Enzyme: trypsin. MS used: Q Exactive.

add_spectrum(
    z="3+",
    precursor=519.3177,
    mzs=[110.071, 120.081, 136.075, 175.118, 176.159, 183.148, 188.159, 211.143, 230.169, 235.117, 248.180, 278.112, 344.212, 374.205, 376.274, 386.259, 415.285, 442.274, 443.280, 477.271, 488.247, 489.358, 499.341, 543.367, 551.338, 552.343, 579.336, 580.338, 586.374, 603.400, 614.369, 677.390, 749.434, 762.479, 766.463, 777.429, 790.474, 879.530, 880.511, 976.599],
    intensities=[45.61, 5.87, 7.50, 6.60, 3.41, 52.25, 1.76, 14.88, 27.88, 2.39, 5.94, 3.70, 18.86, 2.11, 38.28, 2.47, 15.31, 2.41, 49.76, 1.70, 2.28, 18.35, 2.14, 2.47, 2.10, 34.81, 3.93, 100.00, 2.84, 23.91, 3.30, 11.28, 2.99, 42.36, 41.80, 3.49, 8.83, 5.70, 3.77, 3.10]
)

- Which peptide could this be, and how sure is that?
    [TMT6plex]-NVHPIYNIK[TMT6plex]: 0.99

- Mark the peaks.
  110.071 = imm H; 136.075 = imm Y; 183.148 = int. PI-CO; 211.143 = int. PI; 230.169 = intact tag; 235.117 = int. HP; 278.112 = int. YN; 344.212 = b1; 374.205 = int. PIY; 376.274 = y1; 415.285 = a2; 443.280 = b2; 477.271 = b6 2+; 488.247 = int. PIYN; 489.358 = y2; 552.343 = a3; 580.338 = b3; 586.374 = y3-NH3; 603.400 = y3; 677.390 = b4; 749.434 = y4-NH3; 762.479 = a5; 766.463 = y4; 790.474 = b5; 976.599 = y6

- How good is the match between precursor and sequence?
  The error is +1.6 ppm, given a calculated m/z of 519.3169.

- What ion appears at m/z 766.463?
  m/z 766.463: y4, the last 4 residues (YNIK), charge 1+.

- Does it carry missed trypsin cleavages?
  No site was missed.